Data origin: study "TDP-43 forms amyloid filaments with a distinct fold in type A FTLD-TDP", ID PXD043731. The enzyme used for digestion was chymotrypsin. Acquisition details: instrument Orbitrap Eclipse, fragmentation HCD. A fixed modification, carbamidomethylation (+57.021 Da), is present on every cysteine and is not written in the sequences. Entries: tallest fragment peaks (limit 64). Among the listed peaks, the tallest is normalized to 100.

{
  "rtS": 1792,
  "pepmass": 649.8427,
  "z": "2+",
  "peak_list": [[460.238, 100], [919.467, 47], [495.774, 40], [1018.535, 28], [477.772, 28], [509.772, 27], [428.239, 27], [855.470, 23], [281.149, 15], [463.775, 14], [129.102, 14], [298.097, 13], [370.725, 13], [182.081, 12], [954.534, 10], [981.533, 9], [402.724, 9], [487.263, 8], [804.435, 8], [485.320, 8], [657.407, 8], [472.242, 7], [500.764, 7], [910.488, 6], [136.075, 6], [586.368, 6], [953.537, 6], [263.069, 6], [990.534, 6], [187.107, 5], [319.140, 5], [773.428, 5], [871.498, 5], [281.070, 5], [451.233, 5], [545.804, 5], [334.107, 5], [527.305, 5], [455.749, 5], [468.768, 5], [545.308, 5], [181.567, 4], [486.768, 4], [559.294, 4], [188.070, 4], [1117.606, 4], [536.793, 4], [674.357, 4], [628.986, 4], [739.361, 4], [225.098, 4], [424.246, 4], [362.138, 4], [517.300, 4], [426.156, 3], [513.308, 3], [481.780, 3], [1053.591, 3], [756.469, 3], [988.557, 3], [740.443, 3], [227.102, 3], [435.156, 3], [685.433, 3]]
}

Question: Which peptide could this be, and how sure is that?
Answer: RKTVTAM[Oxidation]DVVY (confidence 0.99)

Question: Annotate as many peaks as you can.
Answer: [(460.238, "b8++"), (919.467, "b8"), (1018.535, "b9"), (509.772, "b9++"), (855.470, "b8-CH4SO"), (281.149, "y2"), (182.081, "y1"), (954.534, "b9-CH4SO"), (402.724, "b7++"), (804.435, "b7"), (485.320, "b4"), (657.407, "b6"), (500.764, "b9-H2O++"), (136.075, "immonium Y"), (586.368, "b5"), (263.069, "internal-M[Oxidation]D"), (451.233, "b8-H2O++"), (334.107, "internal-AM[Oxidation]D"), (1117.606, "b10"), (362.138, "internal-M[Oxidation]DV"), (740.443, "b7-CH4SO"), (435.156, "internal-TAM[Oxidation]D")]